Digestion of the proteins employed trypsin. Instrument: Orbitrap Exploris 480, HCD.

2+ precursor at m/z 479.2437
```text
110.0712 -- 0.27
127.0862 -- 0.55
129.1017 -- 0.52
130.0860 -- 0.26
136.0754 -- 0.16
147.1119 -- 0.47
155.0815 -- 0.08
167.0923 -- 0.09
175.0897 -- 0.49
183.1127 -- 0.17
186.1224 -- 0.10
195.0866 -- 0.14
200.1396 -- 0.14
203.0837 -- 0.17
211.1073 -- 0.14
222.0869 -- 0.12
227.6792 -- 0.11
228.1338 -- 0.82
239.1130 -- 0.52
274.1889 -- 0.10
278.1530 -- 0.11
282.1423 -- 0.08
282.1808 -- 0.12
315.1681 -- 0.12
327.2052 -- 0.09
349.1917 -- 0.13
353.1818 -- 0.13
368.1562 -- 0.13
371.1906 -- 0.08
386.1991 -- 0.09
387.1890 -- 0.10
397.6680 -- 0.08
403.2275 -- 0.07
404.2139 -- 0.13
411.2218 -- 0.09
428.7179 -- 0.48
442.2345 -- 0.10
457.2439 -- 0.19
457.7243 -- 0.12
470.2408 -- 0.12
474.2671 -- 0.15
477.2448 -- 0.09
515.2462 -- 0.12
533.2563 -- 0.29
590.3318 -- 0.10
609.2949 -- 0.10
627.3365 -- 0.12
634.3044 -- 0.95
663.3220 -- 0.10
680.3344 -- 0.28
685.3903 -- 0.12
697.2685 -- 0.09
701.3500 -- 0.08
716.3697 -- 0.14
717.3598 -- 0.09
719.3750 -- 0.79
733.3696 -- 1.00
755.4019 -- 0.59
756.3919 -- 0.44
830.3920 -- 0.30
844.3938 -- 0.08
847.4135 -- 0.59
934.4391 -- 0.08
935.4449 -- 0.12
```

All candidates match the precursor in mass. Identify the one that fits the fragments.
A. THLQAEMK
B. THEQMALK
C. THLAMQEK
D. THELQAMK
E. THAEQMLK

Choice D, THELQAMK. The matched b and y ions number 6 for A, 6 for B, 5 for C, 11 for D and 4 for E.

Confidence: almost certain
Assignments:
imm(H) 110.0712
y1-H2O 129.1017
y1-NH3 130.0860
y1 147.1119
b2 239.1130
y2 278.1530
y3 349.1917
internal ELQ-H2O 353.1818
b3 368.1562
internal ELQ 371.1906
y7 2+ 428.7179
precursor-H2O 2+ 470.2408
y4 477.2448
y5 590.3318
b5 609.2949
b6 680.3344
y6 719.3750